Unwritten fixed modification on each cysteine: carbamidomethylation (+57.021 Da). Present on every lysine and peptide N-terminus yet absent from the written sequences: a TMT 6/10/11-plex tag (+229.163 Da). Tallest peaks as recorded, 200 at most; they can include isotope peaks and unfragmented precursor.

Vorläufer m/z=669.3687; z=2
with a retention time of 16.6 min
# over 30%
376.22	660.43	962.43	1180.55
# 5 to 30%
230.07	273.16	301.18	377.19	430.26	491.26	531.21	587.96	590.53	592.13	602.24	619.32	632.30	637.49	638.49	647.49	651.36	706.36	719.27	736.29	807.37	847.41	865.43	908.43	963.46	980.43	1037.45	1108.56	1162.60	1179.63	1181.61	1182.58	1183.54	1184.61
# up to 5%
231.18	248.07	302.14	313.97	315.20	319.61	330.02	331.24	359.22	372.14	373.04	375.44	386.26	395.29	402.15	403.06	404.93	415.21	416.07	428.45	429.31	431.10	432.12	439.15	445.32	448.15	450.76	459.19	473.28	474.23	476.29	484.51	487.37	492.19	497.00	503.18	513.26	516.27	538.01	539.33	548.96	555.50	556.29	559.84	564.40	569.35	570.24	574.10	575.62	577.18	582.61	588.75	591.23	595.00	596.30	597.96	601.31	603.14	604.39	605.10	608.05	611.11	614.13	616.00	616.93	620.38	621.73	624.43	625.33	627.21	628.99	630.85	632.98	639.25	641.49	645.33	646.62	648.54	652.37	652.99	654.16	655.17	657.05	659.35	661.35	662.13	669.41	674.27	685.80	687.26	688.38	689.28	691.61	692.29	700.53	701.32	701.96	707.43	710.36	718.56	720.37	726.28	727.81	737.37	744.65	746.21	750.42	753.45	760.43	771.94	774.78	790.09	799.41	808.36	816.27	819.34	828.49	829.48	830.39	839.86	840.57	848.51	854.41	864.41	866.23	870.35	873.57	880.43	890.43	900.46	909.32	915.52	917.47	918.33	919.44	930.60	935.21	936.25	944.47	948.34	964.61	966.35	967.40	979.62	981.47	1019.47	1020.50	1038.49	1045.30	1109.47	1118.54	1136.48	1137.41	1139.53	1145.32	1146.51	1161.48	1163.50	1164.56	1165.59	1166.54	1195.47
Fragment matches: a1 (273.16), b1 (301.18), y1-NH3 (359.22), y1 (376.22), y1 13C (377.19), a2 (402.15), b2 (430.26), b2 13C (431.10), y2-H2O (473.28), y2 (491.26), y2 13C (492.19), a3 (503.18), b3 (531.21), y3-H2O (601.31), y3-NH3 (602.24), y3-NH3 13C (603.14), y3 (619.32), b4 (632.30), precursor-H2O 2+ (660.43), b5-H2O (701.32), y4 (706.36), y4 13C (707.43), b5 (719.27), b5 13C (720.37), y5 (807.37), y5 13C (808.36), b6-H2O (829.48), b6 (847.41), b6 13C (848.51), y6 (908.43), y6 13C (909.32), b7 (962.43), b7 13C (963.46), y7-H2O (1019.47), y7-H2O 13C (1020.50), y7 (1037.45), y7 13C (1038.49)
Sequences that fit:
* AETTSQDK 99%
Modifications: only the fixed ones
Elemental formula: C50[13C]8H98N12[15N]2O21
Mass error: -0.9 ppm
Explained intensity: 48%
Bond coverage: 7 of 7
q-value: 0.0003
Residues whose order the peaks leave open: none

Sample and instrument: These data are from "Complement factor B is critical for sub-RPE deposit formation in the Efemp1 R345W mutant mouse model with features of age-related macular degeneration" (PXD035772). The material is from Mus musculus. The digest was prepared with trypsin. Mass spectrometer Orbitrap Fusion Lumos, fragmentation CID. Low-resolution MS/MS; allow 0.5 m/z on fragment masses.